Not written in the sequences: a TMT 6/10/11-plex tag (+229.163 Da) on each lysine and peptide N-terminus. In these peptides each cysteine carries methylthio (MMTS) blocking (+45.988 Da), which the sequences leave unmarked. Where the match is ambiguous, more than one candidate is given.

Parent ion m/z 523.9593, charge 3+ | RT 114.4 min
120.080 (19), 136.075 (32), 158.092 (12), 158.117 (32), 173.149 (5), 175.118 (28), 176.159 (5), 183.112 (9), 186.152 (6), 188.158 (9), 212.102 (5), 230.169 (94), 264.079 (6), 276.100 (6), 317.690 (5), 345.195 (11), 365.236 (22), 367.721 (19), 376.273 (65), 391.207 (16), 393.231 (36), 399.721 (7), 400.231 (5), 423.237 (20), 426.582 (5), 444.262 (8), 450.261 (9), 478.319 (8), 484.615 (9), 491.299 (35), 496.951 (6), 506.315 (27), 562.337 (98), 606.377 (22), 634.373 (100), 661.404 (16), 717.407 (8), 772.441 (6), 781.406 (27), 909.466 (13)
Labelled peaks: 136.08 (imm. Y) | 230.17 (whole tag) | 276.10 (int. M(+15.99)Q) | 365.24 (a1+) | 376.27 (y1+) | 393.23 (b1+) | 478.32 (a2+) | 491.30 (y2+) | 506.32 (b2+) | 562.34 (y3+) | 606.38 (a4+) | 634.37 (b4+) | 661.40 (y4+) | 717.41 (b5-CH4SO+) | 772.44 (y5-NH3+) | 781.41 (b5+) | 909.47 (b6+)
Shortlist:
1) YLGAM(+15.99)QVADK (prob. 0.99)
Modified residues: oxidation on M5 | Elemental formula: C64[13C]8H118N14[15N]2O20S | Calculated monoisotopic mass: 1568.8638 Da | Mass error: -4.9 ppm | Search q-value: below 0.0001 | Order not fixed by the main ion series: G3-A4

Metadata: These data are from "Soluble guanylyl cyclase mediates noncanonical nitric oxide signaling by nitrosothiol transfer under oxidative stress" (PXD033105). Organisms in this study: Mus musculus and Rattus norvegicus. Proteins digested with trypsin, TMT 10-plex labelled, pooled, high-pH RP fractionated; biotinylated (formerly S-nitrosated) peptides enriched by avidin affinity; nano-LC C18 on Orbitrap, data-dependent CID MS/MS. The sample was digested using trypsin. Acquired on Q Exactive HF.